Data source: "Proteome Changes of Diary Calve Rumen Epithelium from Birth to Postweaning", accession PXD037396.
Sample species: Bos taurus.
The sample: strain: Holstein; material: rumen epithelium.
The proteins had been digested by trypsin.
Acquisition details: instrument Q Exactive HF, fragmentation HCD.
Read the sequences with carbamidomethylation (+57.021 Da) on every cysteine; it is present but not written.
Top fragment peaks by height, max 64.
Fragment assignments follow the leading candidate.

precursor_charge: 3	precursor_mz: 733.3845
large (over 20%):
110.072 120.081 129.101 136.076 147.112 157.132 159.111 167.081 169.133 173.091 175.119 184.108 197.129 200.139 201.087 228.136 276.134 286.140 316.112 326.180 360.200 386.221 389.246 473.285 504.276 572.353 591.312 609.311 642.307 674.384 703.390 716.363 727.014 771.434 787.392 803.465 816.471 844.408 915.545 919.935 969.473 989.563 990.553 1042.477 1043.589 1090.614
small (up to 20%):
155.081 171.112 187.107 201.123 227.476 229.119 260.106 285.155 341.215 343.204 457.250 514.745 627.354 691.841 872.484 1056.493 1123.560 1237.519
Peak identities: y(1) +R at 175.119, y(4) +GAG at 360.200, y(5) +L at 473.285, y(6) +V at 572.353, y(7) +M at 703.390, y(8) +L at 816.471, y(9) +V at 915.545, y(10) +Q at 1043.589, y(16)++ at 872.484, b(2) +VP at 197.129, b(9) at 1042.477, b(11)++ +IQ at 642.307, b(12)++ +V at 691.841, y(12)-NH3++ at 627.354, a(2) at 169.133
What it could be:
1. VPEEEKDTNIQVLMVLGAGR | 99%
Intensity explained: 31%; Cleavages seen: 11 of 19; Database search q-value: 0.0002; Protein's organism: Bos taurus; Order not shown by the fragments: V1-P2, E5-N9, G17-G19